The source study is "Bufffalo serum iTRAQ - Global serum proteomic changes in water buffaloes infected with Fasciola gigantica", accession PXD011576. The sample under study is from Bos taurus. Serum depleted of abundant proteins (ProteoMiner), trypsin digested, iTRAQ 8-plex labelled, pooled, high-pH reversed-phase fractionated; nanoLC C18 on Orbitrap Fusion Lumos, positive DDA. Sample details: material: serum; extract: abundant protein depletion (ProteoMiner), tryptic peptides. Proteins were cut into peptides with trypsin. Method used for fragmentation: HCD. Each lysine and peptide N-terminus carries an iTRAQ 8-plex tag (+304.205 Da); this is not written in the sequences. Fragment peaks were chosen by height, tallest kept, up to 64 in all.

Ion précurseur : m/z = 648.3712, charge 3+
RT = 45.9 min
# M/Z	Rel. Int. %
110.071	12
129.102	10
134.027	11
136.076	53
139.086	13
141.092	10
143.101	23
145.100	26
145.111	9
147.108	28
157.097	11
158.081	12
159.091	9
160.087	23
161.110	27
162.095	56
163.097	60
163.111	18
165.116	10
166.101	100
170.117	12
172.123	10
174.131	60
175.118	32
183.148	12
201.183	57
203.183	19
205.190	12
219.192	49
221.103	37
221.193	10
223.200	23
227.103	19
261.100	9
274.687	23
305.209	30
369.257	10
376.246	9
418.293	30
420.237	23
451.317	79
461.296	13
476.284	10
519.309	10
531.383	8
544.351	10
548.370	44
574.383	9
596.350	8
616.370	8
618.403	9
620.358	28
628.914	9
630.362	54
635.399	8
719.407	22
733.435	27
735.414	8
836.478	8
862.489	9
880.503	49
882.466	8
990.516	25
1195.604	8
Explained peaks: 451.317 (y1 +K); 548.370 (y2 +P); 274.687 (y2(2+)); 635.399 (y3 +S); 418.293 (b1 +L); 531.383 (b2 +I); 618.403 (b3 +S); 733.435 (b4 +D); 880.503 (b5 +F); 719.407 (y4-17); 862.489 (b5-18); 305.209 (whole tag)
Sequences that fit:
1. LISDFPETTSPK: 0.99
Modified residues: only the fixed ones
Molecular formula: C74[13C]14H143N19[15N]2O27
Calculated mass: 1942.0873 Da
Precursor mass error: +2.3 ppm
Matched intensity: 23%
Precursor neutral mass: 1942.092 Da
Order taken from the database: P6-T9